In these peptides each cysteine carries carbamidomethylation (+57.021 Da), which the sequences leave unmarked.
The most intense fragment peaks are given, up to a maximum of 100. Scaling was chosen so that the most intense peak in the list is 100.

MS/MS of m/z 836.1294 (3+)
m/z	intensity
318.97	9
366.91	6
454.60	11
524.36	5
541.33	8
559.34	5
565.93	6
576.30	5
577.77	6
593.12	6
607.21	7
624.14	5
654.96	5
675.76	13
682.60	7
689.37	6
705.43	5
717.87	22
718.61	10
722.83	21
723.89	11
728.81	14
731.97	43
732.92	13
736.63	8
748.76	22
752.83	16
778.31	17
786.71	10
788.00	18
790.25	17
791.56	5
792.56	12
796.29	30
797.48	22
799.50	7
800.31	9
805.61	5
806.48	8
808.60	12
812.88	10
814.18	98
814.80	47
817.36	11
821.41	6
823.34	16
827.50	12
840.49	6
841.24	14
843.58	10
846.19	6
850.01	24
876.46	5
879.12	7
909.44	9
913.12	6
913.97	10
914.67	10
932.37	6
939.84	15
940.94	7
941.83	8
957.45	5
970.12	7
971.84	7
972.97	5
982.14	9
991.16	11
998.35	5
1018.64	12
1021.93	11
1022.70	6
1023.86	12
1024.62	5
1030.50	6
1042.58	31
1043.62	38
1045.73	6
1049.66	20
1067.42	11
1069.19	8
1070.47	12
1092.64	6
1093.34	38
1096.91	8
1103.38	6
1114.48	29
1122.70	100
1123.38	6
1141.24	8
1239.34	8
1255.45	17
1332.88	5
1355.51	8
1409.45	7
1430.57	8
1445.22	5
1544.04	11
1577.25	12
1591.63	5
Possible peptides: none found

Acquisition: The sample is from Trichococcus patagoniensis. Sample conditions: strain: DSM 18806T; material: cells; treatment: growth at 0 °C; extract: French press lysate, in-gel tryptic digest; fraction: gel slice c. Proteins were proteolysed with trypsin. Recorded with CID fragmentation (instrument: LTQ Orbitrap). The fragment scans are low resolution (about ±0.5 m/z).